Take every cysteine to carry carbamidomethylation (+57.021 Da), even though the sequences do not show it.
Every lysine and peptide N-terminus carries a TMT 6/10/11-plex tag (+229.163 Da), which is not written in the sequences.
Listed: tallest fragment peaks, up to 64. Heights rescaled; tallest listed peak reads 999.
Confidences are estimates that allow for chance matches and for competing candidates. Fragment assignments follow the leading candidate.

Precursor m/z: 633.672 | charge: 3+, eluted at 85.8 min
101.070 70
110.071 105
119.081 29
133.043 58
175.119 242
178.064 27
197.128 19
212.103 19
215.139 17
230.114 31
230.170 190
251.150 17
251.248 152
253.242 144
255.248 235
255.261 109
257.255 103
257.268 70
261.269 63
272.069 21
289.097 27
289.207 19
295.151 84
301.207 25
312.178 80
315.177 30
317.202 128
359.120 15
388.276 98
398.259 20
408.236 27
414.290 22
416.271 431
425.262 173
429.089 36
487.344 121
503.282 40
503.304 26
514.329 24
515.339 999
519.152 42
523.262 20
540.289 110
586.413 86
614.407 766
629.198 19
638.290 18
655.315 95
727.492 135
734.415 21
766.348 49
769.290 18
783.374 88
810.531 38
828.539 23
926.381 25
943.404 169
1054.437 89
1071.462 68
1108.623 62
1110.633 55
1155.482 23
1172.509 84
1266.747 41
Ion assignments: [(175.119, "y1 +R"), (312.178, "y2 +H"), (425.262, "y3 +L"), (540.289, "y4 +D"), (655.315, "y5 +D"), (783.374, "y6 +Q"), (943.404, "y7 +C"), (1071.462, "y8 +Q"), (1172.509, "y9 +T"), (317.202, "b1 +S"), (416.271, "b2 +V"), (515.339, "b3 +V"), (614.407, "b4 +V"), (727.492, "b5 +I"), (828.539, "b6 +T"), (295.151, "y2-NH3"), (408.236, "y3-NH3"), (523.262, "y4-NH3"), (638.290, "y5-NH3"), (766.348, "y6-NH3"), (926.381, "y7-NH3"), (1054.437, "y8-NH3"), (1155.482, "y9-NH3"), (398.259, "b2-H2O"), (810.531, "b6-H2O"), (289.207, "a1"), (388.276, "a2"), (487.344, "a3"), (586.413, "a4"), (197.128, "int IT-H2O"), (212.103, "int TQ-H2O"), (215.139, "int IT"), (230.114, "int TQ"), (251.150, "int LH"), (289.097, "int QC"), (359.120, "int QDD"), (519.152, "int CQDD"), (101.070, "immonium Q"), (110.071, "immonium H"), (133.043, "immonium C(cam)"), (230.170, "intact tag")]
Possible identities:
* SVVVITQCQDDLHR (prob. 99%)
Modified residues: only the fixed ones
Formula: C77[13C]4H136N23[15N]O26S
Calculated monoisotopic mass: 1897.9883 Da
Explained intensity: 78%
Cleavages seen: 13 of 13
From protein: NAD-dependent protein deacylase sirtuin-5, mitochondrial (SIRT5, A0A3Q2G5X5)
Observed mass: 1897.994 Da

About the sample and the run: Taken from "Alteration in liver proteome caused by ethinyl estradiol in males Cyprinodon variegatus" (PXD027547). The analysed material came from Cyprinodon variegatus. The sample: run type: fraction series; material: liver; sex: male; TMT mix: 5 ethinyl estradiol 100 ng/L pools and 5 solvent control (DMSO) pools; time: 7 days exposure. Protease: trypsin. Acquisition was done on LTQ Orbitrap Elite.